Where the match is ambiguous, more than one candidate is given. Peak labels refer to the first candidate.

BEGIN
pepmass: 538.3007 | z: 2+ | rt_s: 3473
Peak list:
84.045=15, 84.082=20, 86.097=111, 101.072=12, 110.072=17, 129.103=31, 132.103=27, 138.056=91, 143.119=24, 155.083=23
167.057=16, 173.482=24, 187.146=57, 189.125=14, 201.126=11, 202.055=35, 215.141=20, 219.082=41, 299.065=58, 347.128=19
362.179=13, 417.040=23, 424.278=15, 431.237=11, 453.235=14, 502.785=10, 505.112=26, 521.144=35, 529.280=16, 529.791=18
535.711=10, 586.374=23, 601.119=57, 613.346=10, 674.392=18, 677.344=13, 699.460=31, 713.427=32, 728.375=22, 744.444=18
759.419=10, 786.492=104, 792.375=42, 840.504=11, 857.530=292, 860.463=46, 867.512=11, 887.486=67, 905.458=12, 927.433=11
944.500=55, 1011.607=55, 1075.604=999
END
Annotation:
132.103 → y1
189.125 → y2
586.374 → y5
699.460 → y6
786.492 → y7
857.530 → y8
502.785 → y9²⁺
219.082 → b2
759.419 → b7
887.486 → b8
944.500 → b9
840.504 → y8-NH3
155.083 → b2-CH4SO
529.791 → precursor-NH3²⁺
1075.604 → precursor
84.045 → immonium Q-NH3
86.097 → immonium L/I
101.072 → immonium Q
First choice: AM(ox)ASIRLQGL
Confidence: 0.99
Other possibilities: none found
Modifications: oxidation on M2
Molecular formula: C45H82N14O14S
Mass error: +1.2 ppm
Cleavages seen: 8 of 9
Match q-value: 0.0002
From protein: Large ribosomal subunit protein uL13m (MRPL13, Q9BYD1)
Position in protein: 33-42
Species: Homo sapiens
Precursor neutral mass: 1074.587 Da
Order taken from the database: R6-L7

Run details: The sample comes from Homo sapiens. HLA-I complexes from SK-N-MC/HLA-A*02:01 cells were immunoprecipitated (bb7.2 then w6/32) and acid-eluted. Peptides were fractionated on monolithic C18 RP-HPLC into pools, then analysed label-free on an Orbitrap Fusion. Sample details: run type: fraction series; strain: SK-N-MC expressing HLA-A*02:01; material: cells; health: Ewing sarcoma; treatment: untreated; extract: HLA class I peptides (bb7.2 immunoprecipitation); fraction: 4. No protease was added before measurement. Which instrument? Orbitrap Fusion.